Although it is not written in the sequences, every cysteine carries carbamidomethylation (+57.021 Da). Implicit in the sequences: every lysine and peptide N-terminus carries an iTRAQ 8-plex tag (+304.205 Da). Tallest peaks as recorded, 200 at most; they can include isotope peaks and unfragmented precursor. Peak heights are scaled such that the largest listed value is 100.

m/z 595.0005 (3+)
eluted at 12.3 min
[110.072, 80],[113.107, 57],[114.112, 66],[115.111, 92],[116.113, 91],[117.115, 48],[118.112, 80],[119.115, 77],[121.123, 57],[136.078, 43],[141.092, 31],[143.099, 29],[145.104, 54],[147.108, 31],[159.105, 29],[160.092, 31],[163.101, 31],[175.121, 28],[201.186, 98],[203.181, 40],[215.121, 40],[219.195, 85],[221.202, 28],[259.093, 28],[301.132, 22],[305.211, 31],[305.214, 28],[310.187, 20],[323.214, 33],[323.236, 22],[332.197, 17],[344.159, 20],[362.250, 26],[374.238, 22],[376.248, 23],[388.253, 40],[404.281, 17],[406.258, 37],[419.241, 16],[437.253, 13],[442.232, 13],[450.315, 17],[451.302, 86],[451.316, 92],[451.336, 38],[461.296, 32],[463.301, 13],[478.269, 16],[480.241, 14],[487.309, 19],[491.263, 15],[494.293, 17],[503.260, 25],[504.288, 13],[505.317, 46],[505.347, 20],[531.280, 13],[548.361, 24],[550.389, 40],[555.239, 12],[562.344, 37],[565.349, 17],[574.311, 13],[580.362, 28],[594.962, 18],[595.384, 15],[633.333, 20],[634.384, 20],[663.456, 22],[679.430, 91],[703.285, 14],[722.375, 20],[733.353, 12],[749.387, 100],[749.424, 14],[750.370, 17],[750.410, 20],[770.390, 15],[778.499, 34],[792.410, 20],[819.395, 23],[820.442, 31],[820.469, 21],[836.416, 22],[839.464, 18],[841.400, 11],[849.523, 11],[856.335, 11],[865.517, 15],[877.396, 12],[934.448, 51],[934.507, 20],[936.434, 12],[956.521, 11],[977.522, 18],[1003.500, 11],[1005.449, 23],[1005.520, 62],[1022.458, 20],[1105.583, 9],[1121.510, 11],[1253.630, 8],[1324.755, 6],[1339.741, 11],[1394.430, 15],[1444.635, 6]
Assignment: TVEDANAVVEK
Posterior probability: 99%
Modified residues: only the fixed ones
Formula: C63[13C]14H131N19[15N]2O26
Calculated mass: 1781.9985 Da
Error: -10.5 ppm
Explained intensity: 35%
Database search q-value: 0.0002
Observed mass: 1781.980 Da
Explained peaks:
- 113.11: tag reporter
- 114.11: tag reporter
- 115.11: tag reporter
- 116.11: tag reporter
- 117.12: tag reporter
- 118.11: tag reporter
- 119.12: tag reporter
- 305.21: tag ion
- 406.26: b1
- 451.32: y1
- 487.31: b2-H2O
- 562.34: y2-H2O
- 580.36: y2
- 634.38: b3
- 679.43: y3
- 749.39: b4
- 778.50: y4
- 820.44: b5
- 849.52: y5
- 977.52: a7
- 1005.52: b7

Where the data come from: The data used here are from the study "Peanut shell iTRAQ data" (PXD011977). The origin of the sample is Arachis hypogaea. Sample details: run type: fraction series; material: shell; extract: high-pH reversed-phase peptide fraction; itraq channels: mixed treatment conditions. Protease: trypsin. The data come from TripleTOF 5600.